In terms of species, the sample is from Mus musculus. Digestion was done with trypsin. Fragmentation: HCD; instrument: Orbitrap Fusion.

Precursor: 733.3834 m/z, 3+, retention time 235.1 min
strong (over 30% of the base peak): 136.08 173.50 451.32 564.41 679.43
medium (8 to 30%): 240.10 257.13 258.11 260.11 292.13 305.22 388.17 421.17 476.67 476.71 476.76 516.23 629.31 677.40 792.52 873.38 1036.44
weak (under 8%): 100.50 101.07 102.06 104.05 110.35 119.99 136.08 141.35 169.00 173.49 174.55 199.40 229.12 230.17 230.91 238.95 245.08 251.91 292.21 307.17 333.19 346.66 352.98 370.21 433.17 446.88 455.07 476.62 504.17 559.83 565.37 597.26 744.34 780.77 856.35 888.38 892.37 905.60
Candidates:
- MQQQLDEYQELLDIK[TMTpro] | almost certain, 99%
Elemental formula: C90[13C]7H157N21[15N]2O32S
Matched intensity: 62%
Backbone bonds with an ion: 12 of 14
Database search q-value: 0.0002
Protein: Prelamin-A/C (Lmna, P48678)
Measured neutral mass: 2197.128 Da
Order taken from the database: M1-Q2, Q9-E10
Ion assignments:
451.32 y1+
679.43 y3+
564.41 y2+
136.08 imm. Y
792.52 y4+
873.38 b7+
258.11 int(QE)
257.13 int(QQ)
629.31 b5+
388.17 b3+
260.11 b2+
1036.44 b8+
516.23 b4+
292.13 int(YQ)
421.17 int(EYQ)
240.10 int(QE-H2O)
305.22 intact tag
101.07 imm. Q
856.35 b7-NH3+
245.08 int(DE)
229.12 int(LD)
370.21 int(QQL)
905.60 y5+
744.34 b6+
102.06 imm. E
104.05 imm. M